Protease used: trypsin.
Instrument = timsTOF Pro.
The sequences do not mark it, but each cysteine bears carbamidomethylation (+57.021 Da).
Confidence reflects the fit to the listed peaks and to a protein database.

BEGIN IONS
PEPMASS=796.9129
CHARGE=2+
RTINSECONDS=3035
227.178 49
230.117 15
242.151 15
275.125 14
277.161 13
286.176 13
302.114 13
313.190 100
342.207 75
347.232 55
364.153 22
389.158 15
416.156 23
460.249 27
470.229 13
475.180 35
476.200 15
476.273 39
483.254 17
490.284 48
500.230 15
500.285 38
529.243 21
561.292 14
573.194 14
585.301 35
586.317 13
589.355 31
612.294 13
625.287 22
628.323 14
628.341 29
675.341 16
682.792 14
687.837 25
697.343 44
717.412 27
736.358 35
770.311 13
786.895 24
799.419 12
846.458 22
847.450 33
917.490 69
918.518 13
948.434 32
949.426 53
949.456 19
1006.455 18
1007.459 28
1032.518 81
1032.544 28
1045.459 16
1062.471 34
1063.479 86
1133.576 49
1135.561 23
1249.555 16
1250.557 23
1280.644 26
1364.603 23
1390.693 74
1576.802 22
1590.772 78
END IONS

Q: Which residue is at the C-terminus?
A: That is lysine (K).

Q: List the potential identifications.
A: AIQFTDAEQLESLK, probability 99%

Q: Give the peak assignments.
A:
y3	347.232
y4	476.273
y5	589.355
y6	717.412
y7	846.458
y8	917.490
y9	1032.518
y10	1133.576
y11	1280.644
b3	313.190
b4	460.249
y12-H2O	1390.693
internal FTD	364.153

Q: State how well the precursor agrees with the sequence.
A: Error in ppm: +1.2 (calculated m/z 796.9120).

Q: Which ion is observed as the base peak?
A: The ion observed at m/z 313.190 is b3. It represents the first 3 residues (AIQ), charge 1+.